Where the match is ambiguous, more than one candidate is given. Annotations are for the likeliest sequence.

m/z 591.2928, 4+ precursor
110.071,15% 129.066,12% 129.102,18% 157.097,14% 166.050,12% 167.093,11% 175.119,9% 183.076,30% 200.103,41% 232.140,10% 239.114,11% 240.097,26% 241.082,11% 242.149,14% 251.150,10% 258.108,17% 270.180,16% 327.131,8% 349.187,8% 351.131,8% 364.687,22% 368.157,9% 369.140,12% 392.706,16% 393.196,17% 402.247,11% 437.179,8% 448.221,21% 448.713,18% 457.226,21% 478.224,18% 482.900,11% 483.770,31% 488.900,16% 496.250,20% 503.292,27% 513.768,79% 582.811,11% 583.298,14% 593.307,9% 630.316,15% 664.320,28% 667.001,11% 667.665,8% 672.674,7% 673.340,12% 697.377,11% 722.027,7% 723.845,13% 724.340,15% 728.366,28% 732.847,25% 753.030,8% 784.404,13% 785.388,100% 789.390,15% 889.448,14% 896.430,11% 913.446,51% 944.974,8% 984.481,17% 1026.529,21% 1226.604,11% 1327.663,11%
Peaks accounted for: [(232.140, "y2"), (697.377, "y7"), (349.187, "y7 2+"), (784.404, "y8"), (392.706, "y8 2+"), (913.446, "y9"), (457.226, "y9 2+"), (984.481, "y10"), (664.320, "y13 2+"), (732.847, "y14 2+"), (488.900, "y14 3+"), (789.390, "y15 2+"), (889.448, "y17 2+"), (593.307, "y17 3+"), (200.103, "b2"), (448.221, "y9-H2O 2+"), (448.713, "y9-NH3 2+"), (723.845, "y14-H2O 2+"), (724.340, "y14-NH3 2+"), (944.974, "y18-NH3 2+"), (183.076, "b2-NH3"), (129.102, "internal VG-CO"), (157.097, "internal VG"), (239.114, "internal HT"), (240.097, "internal QE-H2O"), (251.150, "internal IH"), (258.108, "internal QE"), (110.071, "immonium H")]
Best candidate: AQEQQSLIHTNQAESHTAVGRG
How sure: 99%
Modified residues: none
Elemental formula: C96H156N34O36
Mass error: -0.0 ppm
Protein: Multimerin-1 (MMRN1, Q13201)
Precursor neutral mass: 2361.142 Da
Order taken from the database: A1-Q2, E3-Q5, S6-L7, T10-Q12, H16-G20, R21-G22

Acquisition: The origin of the sample is Homo sapiens. The sample: clinical group: histologically normal; time: adult; material: platelets; extract: SDS-PAGE gel protein fractionation; method: gel fractionation, LTQ Orbitrap Elite; fraction: 03. Fragmentation type: HCD.